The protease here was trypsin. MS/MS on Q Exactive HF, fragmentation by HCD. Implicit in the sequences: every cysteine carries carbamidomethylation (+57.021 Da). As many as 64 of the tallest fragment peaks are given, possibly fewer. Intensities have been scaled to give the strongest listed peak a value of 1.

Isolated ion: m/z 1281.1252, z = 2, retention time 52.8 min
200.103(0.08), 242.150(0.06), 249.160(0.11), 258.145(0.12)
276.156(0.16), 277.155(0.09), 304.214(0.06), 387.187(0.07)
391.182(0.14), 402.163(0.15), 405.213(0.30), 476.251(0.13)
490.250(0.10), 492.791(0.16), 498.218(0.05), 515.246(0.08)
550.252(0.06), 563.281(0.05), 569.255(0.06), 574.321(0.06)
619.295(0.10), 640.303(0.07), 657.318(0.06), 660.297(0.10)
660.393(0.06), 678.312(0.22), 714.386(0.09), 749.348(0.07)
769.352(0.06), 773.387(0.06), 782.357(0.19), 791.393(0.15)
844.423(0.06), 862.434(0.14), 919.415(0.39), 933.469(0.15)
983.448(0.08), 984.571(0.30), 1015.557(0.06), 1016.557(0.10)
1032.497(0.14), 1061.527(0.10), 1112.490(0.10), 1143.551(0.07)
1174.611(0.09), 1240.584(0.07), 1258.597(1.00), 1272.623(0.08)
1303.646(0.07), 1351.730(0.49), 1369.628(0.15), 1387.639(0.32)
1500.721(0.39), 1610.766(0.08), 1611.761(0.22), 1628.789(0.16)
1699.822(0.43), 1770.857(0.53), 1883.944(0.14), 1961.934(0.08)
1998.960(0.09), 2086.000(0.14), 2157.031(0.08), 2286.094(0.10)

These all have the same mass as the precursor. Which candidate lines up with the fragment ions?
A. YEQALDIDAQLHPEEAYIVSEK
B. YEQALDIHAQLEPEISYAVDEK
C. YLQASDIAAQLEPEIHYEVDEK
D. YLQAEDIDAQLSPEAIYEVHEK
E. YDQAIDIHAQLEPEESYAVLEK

Answer: C
Matched b and y ions stand at 3 for A, 6 for B, 30 for C, 8 for D and 3 for E.

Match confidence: secure, 99%
Peak annotations: 200.103: internal QA | 242.150: internal LQ | 249.160: a2+ | 258.145: y2-H2O+ | 276.156: y2+ | 277.155: b2+ | 387.187: internal ASDI | 391.182: y3+ | 402.163: internal QASD | 405.213: b3+ | 476.251: b4+ | 490.250: y4+ | 563.281: b5+ | 619.295: y5+ | 660.297: b6-H2O+ | 678.312: b6+ | 769.352: internal PEIHYE | 773.387: b7-H2O+ | 782.357: y6+ | 791.393: b7+ | 844.423: b8-H2O+ | 862.434: b8+ | 919.415: y7+ | 933.469: b9+ | 1032.497: y8+ | 1061.527: b10+ | 1143.551: b20++ | 1174.611: b11+ | 1240.584: y10-H2O+ | 1258.597: y10+ | 1272.623: precursor-NH3++ | 1303.646: b12+ | 1369.628: y11-H2O+ | 1387.639: y11+ | 1500.721: y12+ | 1610.766: y13-H2O+ | 1611.761: y13-NH3+ | 1628.789: y13+ | 1699.822: y14+ | 1770.857: y15+ | 1883.944: y16+ | 1998.960: y17+ | 2086.000: y18+ | 2157.031: y19+ | 2286.094: b20+